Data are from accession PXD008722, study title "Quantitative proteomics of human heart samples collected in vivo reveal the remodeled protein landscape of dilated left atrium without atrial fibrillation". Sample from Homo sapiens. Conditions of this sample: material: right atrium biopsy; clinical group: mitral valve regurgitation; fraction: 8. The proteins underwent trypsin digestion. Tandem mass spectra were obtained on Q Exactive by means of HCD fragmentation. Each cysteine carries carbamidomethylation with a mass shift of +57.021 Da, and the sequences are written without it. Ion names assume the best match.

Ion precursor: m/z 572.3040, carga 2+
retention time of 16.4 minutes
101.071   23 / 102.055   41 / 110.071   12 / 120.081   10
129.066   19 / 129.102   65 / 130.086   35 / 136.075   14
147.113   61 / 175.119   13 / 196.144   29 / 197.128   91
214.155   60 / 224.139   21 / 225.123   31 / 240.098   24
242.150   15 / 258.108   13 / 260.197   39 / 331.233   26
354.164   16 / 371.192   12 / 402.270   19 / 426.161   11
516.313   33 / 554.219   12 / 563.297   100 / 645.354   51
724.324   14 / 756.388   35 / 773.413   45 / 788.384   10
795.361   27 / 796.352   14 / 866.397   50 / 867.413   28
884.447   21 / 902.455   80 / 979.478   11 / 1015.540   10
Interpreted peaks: 147.113 y1 | 260.197 y2 | 331.233 y3 | 402.270 y4 | 516.313 y5 | 645.354 y6 | 773.413 y7 | 902.455 y8 | 1015.540 y9 | 242.150 b2 | 371.192 b3 | 129.102 y1-H2O | 130.086 y1-NH3 | 756.388 y7-NH3 | 884.447 y8-H2O | 224.139 b2-H2O | 225.123 b2-NH3 | 354.164 b3-NH3 | 724.324 b6-H2O | 795.361 b7-H2O | 796.352 b7-NH3 | 866.397 b8-H2O | 979.478 b9-H2O | 101.071 a1 | 214.155 a2 | 563.297 parent-H2O++ | 240.098 int(EQ-H2O) | 258.108 int(EQ) | 102.055 imm. E
Peptide candidates: {"QLEQENAALK": "99%"}
Molecular formula: C48H82N14O18
Precursor mass error: +0.3 ppm
Share of listed intensity explained: 80%
Cleavages seen: 9 of 9
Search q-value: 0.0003
Stretches of unproven order: none